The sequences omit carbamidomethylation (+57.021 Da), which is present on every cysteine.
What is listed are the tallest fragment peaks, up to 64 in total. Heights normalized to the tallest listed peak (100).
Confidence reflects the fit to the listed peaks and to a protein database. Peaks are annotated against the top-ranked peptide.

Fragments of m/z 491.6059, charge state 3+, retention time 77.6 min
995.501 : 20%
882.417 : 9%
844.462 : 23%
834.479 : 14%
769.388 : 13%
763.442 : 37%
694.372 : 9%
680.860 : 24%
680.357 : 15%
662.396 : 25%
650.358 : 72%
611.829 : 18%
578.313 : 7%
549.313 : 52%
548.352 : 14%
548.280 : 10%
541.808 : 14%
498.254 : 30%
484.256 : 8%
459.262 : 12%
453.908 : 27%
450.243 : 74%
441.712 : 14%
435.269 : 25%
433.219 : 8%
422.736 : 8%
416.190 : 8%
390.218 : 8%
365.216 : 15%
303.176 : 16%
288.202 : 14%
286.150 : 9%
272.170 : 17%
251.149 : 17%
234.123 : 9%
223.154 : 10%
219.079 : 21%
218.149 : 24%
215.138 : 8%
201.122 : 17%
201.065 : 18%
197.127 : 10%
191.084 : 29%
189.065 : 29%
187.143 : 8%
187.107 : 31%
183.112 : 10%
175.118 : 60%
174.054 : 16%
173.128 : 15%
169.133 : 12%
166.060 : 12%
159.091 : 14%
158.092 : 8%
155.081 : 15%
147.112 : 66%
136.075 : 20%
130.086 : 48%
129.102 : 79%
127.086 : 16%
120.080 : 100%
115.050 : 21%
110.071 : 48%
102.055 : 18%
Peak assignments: imm. E 102.055, imm. H 110.071, imm. F 120.080, y1-H2O 129.102, y1-NH3 130.086, y1 147.112, y3 2+ 183.112, y2-NH3 201.122, y2 218.149, a2 223.154, b2 251.149, y3 365.216, b6 2+ 390.218, y11 3+ 453.908, b8 2+ 498.254, y10 2+ 611.829, y11 2+ 680.357, y11 2+ isotope 680.860, y6 694.372, b8 995.501
Proposed sequence: LHRPFQSEIFAK
Confidence: almost certain, 99%
Close rivals: -
Mods: none; Formula: C69H105N19O17; Theoretical neutral mass: 1471.7936 Da; Intensity explained: 41%; Bond coverage: 7 of 11; Precursor neutral mass: 1471.796 Da

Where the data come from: The sample was prepared from Sparus aurata. Conditions of this sample: material: skin mucus; treatment: hypoxia. Proteins were subjected to digestion with trypsin. Instrument of acquisition: Q Exactive.